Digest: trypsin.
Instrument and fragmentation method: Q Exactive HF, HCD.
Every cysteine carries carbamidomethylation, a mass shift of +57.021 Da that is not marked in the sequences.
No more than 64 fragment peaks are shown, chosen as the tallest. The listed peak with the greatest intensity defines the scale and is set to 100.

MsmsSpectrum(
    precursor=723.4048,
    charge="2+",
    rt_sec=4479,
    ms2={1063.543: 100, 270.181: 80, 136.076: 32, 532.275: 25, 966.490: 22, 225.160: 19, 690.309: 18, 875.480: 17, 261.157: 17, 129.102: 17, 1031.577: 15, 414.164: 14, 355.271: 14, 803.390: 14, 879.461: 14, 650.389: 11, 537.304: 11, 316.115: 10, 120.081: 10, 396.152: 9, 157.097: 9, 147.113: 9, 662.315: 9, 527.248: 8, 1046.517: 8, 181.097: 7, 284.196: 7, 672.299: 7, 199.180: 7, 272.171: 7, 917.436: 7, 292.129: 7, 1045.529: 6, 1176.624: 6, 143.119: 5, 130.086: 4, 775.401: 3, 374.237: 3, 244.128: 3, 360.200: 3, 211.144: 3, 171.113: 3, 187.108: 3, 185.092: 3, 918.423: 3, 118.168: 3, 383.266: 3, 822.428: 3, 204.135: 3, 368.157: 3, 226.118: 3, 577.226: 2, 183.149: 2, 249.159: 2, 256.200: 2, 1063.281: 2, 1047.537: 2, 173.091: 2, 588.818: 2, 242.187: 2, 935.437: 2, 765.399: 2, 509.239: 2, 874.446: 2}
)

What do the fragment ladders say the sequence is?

The precursor ion at m/z 723.4048 carries charge 2+, so its neutral mass is 1444.795 Da.

y series (read from the C-terminus; start 19.018, water plus a proton):
y1 147.113: +128.095 = K
y2 261.157: +114.044 = N
y3 374.237: +113.080 = L/I
y4 537.304: +163.067 = Y
y5 650.389: +113.085 = L/I
y7 822.428: +172.039 = possibly D + G
y8 879.461: +57.033 = G
y9 966.490: +87.029 = S
y10 1063.543: +97.053 = P
y11 1176.624: +113.081 = L/I
Last y ion to whole peptide (MH+): 269.18 = possibly L/I + R

b fragments, read from the N-terminus, starting with one proton (1.007):
b? 157.097: +156.090 = possibly R, or G + V
b? 270.181: +113.084 = L/I
b? 383.266: +113.085 = L/I

Result: {156.090}LLPSG{172.039}LYLNK, incomplete where a mass is shown. I and L are not distinguished.

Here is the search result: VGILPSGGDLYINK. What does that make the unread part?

Gap 156.090 -> VG (156.090)
Gap 172.039 -> GD (172.048)
Whole peptide: calculated 1444.793 Da, measured 1444.795.

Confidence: very high
Annotated peaks:
* 129.102 = a2
* 130.086 = y1-NH3
* 136.076 = Imm-Y
* 143.119 = int(GI-CO)
* 147.113 = y1
* 157.097 = b2
* 171.113 = int(GI)
* 183.149 = int(LP-CO)
* 185.092 = int(PS)
* 211.144 = int(LP)
* 242.187 = a3
* 244.128 = y2-NH3
* 261.157 = y2
* 270.181 = b3
* 284.196 = int(GIL)
* 355.271 = a4
* 374.237 = y3
* 383.266 = b4
* 414.164 = int(PSGGD)
* 527.248 = int(PSGGDL)
* 532.275 = y10^2+
* 537.304 = y4
* 588.818 = y11^2+
* 650.389 = y5
* 822.428 = y7
* 879.461 = y8
* 966.490 = y9
* 1045.529 = y10-H2O
* 1046.517 = y10-NH3
* 1063.543 = y10
* 1176.624 = y11